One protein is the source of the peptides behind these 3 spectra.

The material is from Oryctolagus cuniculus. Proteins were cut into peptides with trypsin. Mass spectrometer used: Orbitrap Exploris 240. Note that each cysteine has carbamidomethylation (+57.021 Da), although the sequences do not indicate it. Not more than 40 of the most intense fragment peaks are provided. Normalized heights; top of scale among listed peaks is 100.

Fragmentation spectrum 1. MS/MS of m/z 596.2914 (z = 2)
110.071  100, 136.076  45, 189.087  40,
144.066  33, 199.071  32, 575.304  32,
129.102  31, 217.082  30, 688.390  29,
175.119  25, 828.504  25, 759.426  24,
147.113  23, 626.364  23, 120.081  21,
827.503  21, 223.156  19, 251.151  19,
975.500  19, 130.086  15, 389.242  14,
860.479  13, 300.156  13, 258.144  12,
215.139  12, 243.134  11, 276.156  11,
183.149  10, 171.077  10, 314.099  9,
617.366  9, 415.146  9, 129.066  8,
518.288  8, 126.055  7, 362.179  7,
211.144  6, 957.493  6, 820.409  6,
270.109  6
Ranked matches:
1) DTDTALGELEK [confident]
Annotated peaks:
110.071  100 [n/a], 136.076  45 [n/a], 189.087  40 [a2],
144.066  33 [n/a], 199.071  32 [b2-H2O], 575.304  32 [y5],
129.102  31 [y1-H2O], 217.082  30 [b2], 688.390  29 [y6],
175.119  25 [n/a], 828.504  25 [n/a], 759.426  24 [y7],
147.113  23 [y1], 626.364  23 [n/a], 120.081  21 [n/a],
827.503  21 [n/a], 223.156  19 [n/a], 251.151  19 [n/a],
975.500  19 [y9], 130.086  15 [y1-NH3], 389.242  14 [y3],
860.479  13 [y8], 300.156  13 [internal-LGE], 258.144  12 [y2-H2O],
215.139  12 [internal-EL-CO], 243.134  11 [internal-EL], 276.156  11 [y2],
183.149  10 [n/a], 171.077  10 [n/a], 314.099  9 [b3-H2O],
617.366  9 [n/a], 415.146  9 [b4-H2O], 129.066  8 [n/a],
518.288  8 [y4], 126.055  7 [n/a], 362.179  7 [n/a],
211.144  6 [n/a], 957.493  6 [y9-H2O], 820.409  6 [n/a],
270.109  6 [n/a]

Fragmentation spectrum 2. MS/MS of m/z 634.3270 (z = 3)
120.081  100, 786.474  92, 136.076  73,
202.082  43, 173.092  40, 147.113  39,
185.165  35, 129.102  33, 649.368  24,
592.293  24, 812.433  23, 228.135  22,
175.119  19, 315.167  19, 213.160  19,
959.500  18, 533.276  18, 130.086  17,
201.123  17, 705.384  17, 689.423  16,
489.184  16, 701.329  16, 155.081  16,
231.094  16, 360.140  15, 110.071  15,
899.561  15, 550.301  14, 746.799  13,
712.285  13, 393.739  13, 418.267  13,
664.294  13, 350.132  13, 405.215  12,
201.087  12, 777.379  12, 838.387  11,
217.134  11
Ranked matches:
1) IVTEEEIQFYVQQFK [confident]
Annotated peaks:
120.081  100 [imm. F], 786.474  92 [n/a], 136.076  73 [imm. Y],
202.082  43 [n/a], 173.092  40 [n/a], 147.113  39 [y1],
185.165  35 [a2], 129.102  33 [y1-H2O], 649.368  24 [y5],
592.293  24 [n/a], 812.433  23 [y6], 228.135  22 [internal-VQ],
175.119  19 [n/a], 315.167  19 [n/a], 213.160  19 [b2],
959.500  18 [y7], 533.276  18 [y4-NH3], 130.086  17 [y1-NH3],
201.123  17 [internal-VT], 705.384  17 [n/a], 689.423  16 [n/a],
489.184  16 [internal-TEEE], 701.329  16 [b6], 155.081  16 [n/a],
231.094  16 [n/a], 360.140  15 [internal-TEE], 110.071  15 [n/a],
899.561  15 [n/a], 550.301  14 [y4], 746.799  13 [n/a],
712.285  13 [n/a], 393.739  13 [n/a], 418.267  13 [n/a],
664.294  13 [n/a], 350.132  13 [n/a], 405.215  12 [y3-NH3],
201.087  12 [n/a], 777.379  12 [n/a], 838.387  11 [n/a],
217.134  11 [n/a]

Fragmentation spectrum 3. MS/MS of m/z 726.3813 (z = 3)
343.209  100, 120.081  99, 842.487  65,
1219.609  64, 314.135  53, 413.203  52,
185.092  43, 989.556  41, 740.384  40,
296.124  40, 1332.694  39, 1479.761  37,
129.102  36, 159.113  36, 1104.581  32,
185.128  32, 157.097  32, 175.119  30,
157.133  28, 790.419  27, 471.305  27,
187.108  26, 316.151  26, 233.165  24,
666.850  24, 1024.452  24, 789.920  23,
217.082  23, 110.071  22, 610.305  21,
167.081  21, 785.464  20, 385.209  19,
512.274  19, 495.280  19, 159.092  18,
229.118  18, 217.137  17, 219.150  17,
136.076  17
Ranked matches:
1) VSPSEVVFLDDFGSNLKPAR [confident]
Annotated peaks:
343.209  100 [y3], 120.081  99 [imm. F], 842.487  65 [y8],
1219.609  64 [y11], 314.135  53 [internal-PSE], 413.203  52 [internal-PSEV],
185.092  43 [internal-SP], 989.556  41 [y9], 740.384  40 [y13^2],
296.124  40 [internal-PSE-H2O], 1332.694  39 [y12], 1479.761  37 [y13],
129.102  36 [n/a], 159.113  36 [a2], 1104.581  32 [y10],
185.128  32 [n/a], 157.097  32 [internal-SP-CO], 175.119  30 [y1],
157.133  28 [n/a], 790.419  27 [y14^2 iso1], 471.305  27 [y4],
187.108  26 [b2], 316.151  26 [internal-SEV], 233.165  24 [n/a],
666.850  24 [y12^2], 1024.452  24 [n/a], 789.920  23 [y14^2],
217.082  23 [internal-SE], 110.071  22 [n/a], 610.305  21 [y11^2],
167.081  21 [internal-SP-H2O], 785.464  20 [y7], 385.209  19 [n/a],
512.274  19 [internal-PSEVV], 495.280  19 [y9^2], 159.092  18 [n/a],
229.118  18 [internal-EV], 217.137  17 [n/a], 219.150  17 [n/a],
136.076  17 [n/a]

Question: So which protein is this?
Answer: ADAM metallopeptidase domain 2 (ADAM2, A0A5F9DME9).

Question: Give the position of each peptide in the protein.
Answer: VSPSEVVFLDDFGSNLKPAR (233-252), DTDTALGELEK (263-273), IVTEEEIQFYVQQFK (499-513).

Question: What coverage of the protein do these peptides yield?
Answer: 46 of its 669 residues (7%).